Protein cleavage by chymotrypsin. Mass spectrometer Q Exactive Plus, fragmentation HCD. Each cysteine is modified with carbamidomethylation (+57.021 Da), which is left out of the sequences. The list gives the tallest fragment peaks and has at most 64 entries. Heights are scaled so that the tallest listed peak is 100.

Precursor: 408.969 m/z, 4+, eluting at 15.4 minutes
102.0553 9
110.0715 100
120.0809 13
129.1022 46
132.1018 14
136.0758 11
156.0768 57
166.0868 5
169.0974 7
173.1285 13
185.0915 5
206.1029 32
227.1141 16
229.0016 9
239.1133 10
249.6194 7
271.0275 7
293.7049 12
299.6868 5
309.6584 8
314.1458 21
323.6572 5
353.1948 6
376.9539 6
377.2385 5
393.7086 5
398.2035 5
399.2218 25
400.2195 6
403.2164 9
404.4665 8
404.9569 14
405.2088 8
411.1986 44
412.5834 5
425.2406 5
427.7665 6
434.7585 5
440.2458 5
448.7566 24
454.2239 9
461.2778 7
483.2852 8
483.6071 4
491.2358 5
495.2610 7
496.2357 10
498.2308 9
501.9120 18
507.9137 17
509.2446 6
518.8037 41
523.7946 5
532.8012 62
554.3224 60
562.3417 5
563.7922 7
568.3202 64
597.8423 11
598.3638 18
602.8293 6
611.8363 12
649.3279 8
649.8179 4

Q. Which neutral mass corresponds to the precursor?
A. 1631.847 Da, found by subtracting 1.00728 from the m/z and multiplying the difference by 4.

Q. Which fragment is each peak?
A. [(110.0715, "H immonium"), (568.3202, "b11^2+"), (532.8012, "b10^2+"), (156.0768, "y1"), (411.1986, "y4"), (206.1029, "y4^2+"), (399.2218, "b7^2+"), (448.7566, "b8^2+"), (314.1458, "y3"), (227.1141, "y2"), (611.8363, "b12^2+"), (498.2308, "y5"), (404.4665, "parent-18^4+"), (249.6194, "y5^2+"), (169.0974, "int(PA)"), (602.8293, "b12-18^2+"), (523.7946, "b10-18^2+"), (185.0915, "int(SP)"), (440.2458, "b8-17^2+")]

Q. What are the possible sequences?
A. RPGTTQRVPAASPSAH
Reliability: 99%

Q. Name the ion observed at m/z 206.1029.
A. Ion: y4^2+. m/z: 206.1029. Corresponds to the last 4 residues (PSAH), charge 2+.